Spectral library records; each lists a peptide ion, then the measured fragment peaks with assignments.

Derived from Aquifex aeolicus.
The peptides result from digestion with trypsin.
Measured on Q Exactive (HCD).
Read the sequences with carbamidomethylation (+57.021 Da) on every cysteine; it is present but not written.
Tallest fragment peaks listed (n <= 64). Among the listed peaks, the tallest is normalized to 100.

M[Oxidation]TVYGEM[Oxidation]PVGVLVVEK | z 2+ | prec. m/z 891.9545
175.119	12	?
215.139	11	?
221.095	18	a2
231.079	18	b2-H2O
249.090	100	b2
258.145	24	y2-H2O
276.154	17	y2
279.135	13	?
304.133	19	?
308.239	13	?
330.148	27	b3-H2O
348.157	57	b3
375.223	35	y3
401.210	14	?
482.260	12	?
514.286	35	?
587.377	23	y5
657.587	12	?
677.546	11	?
717.829	12	?
743.465	19	y7
750.828	13	?
827.455	25	?
939.589	73	y9
986.561	23	?
1057.609	17	?
1086.612	14	y10
1144.620	57	?
1208.696	27	?
1243.703	29	?
1272.673	34	y12
1371.749	29	y13-CH4SO
1372.726	17	?
1400.640	17	?
1435.760	42	y13
Est. probability: 99%

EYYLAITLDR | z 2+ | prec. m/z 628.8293
159.113	7	?
175.119	20	y1
185.092	3	?
186.088	3	?
187.108	7	?
200.139	20	?
213.087	4	?
215.139	6	internal IT
227.102	6	?
228.134	5	?
231.097	3	?
233.164	3	?
243.134	3	?
247.107	15	?
249.123	4	?
249.159	12	internal YL-CO
260.196	8	?
265.118	56	a2
265.146	3	?
269.130	4	?
273.119	5	y2-NH3
275.102	8	b2-H2O
276.170	5	?
277.118	5	?
277.154	8	internal YL
290.145	4	y2
293.113	33	b2
299.139	4	internal YY-CO
314.134	4	?
327.134	4	internal YY
348.190	4	internal YLA
386.204	4	y3-NH3
389.238	3	?
403.228	7	y3
410.170	8	?
438.165	25	b3-H2O
439.175	8	?
443.175	3	?
456.175	10	b3
490.285	3	?
504.276	41	y4
523.252	4	?
551.248	10	b4-H2O
567.279	3	?
591.334	10	?
592.335	10	?
601.365	6	?
617.361	56	y5
674.348	6	?
675.352	6	?
688.398	100	y6
714.452	4	?
720.374	10	?
775.401	3	?
801.483	56	y7
867.449	12	?
868.446	19	?
900.444	12	?
901.448	21	?
964.543	46	y8
981.526	4	?
1013.528	4	?
1014.527	5	?
1031.545	7	?
Est. probability: 99%

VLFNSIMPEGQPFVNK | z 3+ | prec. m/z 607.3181
155.081	11	?
159.112	9	?
166.086	10	?
171.113	15	?
175.119	19	?
182.081	14	?
183.149	9	?
185.165	39	a2
186.087	14	internal GQ
187.107	9	?
197.128	9	?
199.108	26	internal PE-CO
199.180	21	?
201.124	15	internal SI
213.160	25	b2
215.139	12	?
227.102	38	internal PE
227.175	11	?
228.135	13	?
229.117	8	?
243.134	10	?
244.165	14	?
245.129	20	internal PF
261.156	39	y2
262.119	15	internal FN
282.181	11	?
284.123	15	internal PEG
301.150	17	?
302.677	20	y5++
315.167	9	internal NSI
331.140	13	internal FNS-H2O
344.198	12	internal PFV
349.150	15	internal FNS
360.224	20	b3
395.266	9	?
412.183	32	internal PEGQ
416.262	9	?
421.257	8	?
441.199	9	?
444.223	16	?
458.241	9	internal PFVN
474.274	11	b4
497.279	8	?
507.297	9	y4
508.262	45	y9++
529.345	10	?
543.297	12	b5-H2O
544.289	8	?
561.303	22	b5
604.345	100	y5
628.407	11	?
656.380	9	b6-H2O
690.343	10	?
745.411	9	?
756.474	13	?
788.404	12	b7-NH3
789.423	39	y7
803.420	12	?
827.510	20	?
918.472	19	y8
988.520	21	?
998.506	10	y9-NH3
1015.519	65	y9
1146.567	11	y10
Est. probability: 99%

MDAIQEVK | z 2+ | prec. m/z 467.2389
155.081	7	?
157.134	8	internal AI-CO
158.092	13	?
171.112	8	?
171.149	6	?
173.092	8	?
174.058	15	?
175.119	49	?
185.128	6	internal AI
185.165	7	?
187.144	6	?
197.128	5	?
199.071	5	?
201.069	29	?
201.123	7	?
215.138	10	?
219.079	25	a2
225.123	5	?
242.150	8	internal IQ
246.181	20	y2
247.074	42	b2
251.102	12	?
258.108	17	internal QE
265.117	7	?
288.202	6	?
300.153	5	internal DAI
313.187	7	internal AIQ
318.111	25	b3
338.181	44	?
357.174	6	internal QEV
357.214	11	y3-H2O
371.193	8	internal IQE
375.222	9	y3
385.190	6	?
409.217	7	?
428.213	5	internal DAIQ
432.187	9	?
442.228	14	internal AIQE
449.215	27	?
450.200	11	?
485.271	13	y4-H2O
486.258	19	y4-NH3
502.245	6	?
503.287	23	y4
504.283	8	?
518.256	8	?
524.246	6	?
545.304	5	?
546.289	11	?
557.259	13	?
616.368	22	y5
631.344	8	?
653.292	6	?
656.331	7	?
658.350	6	?
687.404	66	y6
689.423	5	?
722.355	5	?
760.390	13	?
761.378	14	?
762.366	31	?
784.422	6	y7-H2O
802.429	100	y7
812.408	6	?
Est. probability: 99%